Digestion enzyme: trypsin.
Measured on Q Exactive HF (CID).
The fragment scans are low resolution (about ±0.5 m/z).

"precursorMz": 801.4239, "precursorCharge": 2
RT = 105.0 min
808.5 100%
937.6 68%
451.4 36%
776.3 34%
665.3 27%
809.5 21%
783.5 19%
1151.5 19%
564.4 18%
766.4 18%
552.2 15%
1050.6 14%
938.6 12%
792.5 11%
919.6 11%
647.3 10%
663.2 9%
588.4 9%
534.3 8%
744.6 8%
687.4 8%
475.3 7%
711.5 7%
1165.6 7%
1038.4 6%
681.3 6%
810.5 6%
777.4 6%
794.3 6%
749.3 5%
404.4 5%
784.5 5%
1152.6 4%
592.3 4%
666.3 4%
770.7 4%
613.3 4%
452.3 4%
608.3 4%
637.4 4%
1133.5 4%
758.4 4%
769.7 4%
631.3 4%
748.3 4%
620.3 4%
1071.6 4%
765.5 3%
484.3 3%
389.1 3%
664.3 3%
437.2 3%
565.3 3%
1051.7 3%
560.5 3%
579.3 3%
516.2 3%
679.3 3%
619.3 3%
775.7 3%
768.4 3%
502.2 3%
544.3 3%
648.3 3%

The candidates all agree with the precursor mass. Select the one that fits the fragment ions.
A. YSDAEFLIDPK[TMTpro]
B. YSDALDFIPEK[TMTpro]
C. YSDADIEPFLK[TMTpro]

Best fit: C

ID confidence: near certain
Peak annotations: [(808.5, "y4"), (937.6, "y5"), (451.4, "y1"), (776.3, "b7-18"), (665.3, "b6"), (809.5, "y4 M+1"), (1151.5, "b10"), (564.4, "y2"), (552.2, "b5"), (1050.6, "y6"), (938.6, "y5 M+1"), (792.5, "prec-18(2+)"), (919.6, "y5-18"), (647.3, "b6-18"), (534.3, "b5-18"), (711.5, "y3"), (1165.6, "y7"), (1038.4, "b9"), (777.4, "b7-18 M+1"), (794.3, "b7"), (1152.6, "b10 M+1"), (666.3, "b6 M+1"), (452.3, "y1 M+1"), (1133.5, "b10-18"), (437.2, "b4"), (565.3, "y2 M+1"), (1051.7, "y6 M+1"), (648.3, "b6-18 M+1")]